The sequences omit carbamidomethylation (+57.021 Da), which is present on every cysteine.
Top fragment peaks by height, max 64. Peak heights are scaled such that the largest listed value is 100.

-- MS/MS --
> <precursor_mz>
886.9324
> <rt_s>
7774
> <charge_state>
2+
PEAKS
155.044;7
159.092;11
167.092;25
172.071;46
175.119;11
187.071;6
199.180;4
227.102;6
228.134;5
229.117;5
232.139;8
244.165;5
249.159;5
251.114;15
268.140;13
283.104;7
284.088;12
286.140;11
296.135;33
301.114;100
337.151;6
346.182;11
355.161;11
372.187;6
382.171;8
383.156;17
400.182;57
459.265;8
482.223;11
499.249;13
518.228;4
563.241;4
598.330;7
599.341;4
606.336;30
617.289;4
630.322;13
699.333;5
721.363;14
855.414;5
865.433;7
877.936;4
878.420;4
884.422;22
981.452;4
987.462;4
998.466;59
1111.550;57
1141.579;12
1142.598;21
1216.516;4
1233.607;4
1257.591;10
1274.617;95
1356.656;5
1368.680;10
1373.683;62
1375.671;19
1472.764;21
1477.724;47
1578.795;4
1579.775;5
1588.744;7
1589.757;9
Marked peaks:
175.119 y1 +R
232.139 y2 +G
346.182 y3 +N
459.265 y4 +I
606.336 y5 +F
721.363 y6 +D
884.422 y7 +Y
998.466 y8 +N
1111.550 y9 +L
1274.617 y10 +Y
1373.683 y11 +V
1472.764 y12 +V
172.071 b2 +NG
301.114 b3 +E
400.182 b4 +V
499.249 b5 +V
981.452 y8-NH3
1257.591 y10-NH3
1356.656 y11-NH3
155.044 b2-NH3
283.104 b3-H2O
284.088 b3-NH3
382.171 b4-H2O
383.156 b4-NH3
482.223 b5-NH3
372.187 a4
877.936 precursor-H2O^2
878.420 precursor-NH3^2
187.071 GE internal
228.134 LN internal
229.117 EV internal
286.140 GEV internal
ID: NGEVVYLNYDFINGR
Estimated probability: 99%
Molecular formula: C80H117N21O25
Error: -1.5 ppm
Share of listed intensity explained: 69%
Source protein: Helicase HerA barrel domain-containing protein (aq_1682, O67593)
Observed mass: 1771.850 Da

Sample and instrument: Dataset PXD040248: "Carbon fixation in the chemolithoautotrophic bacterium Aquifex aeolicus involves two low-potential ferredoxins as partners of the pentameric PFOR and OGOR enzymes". Sample organism: Aquifex aeolicus. The digesting enzyme was trypsin. Precursors were fragmented using HCD; instrument: Q Exactive.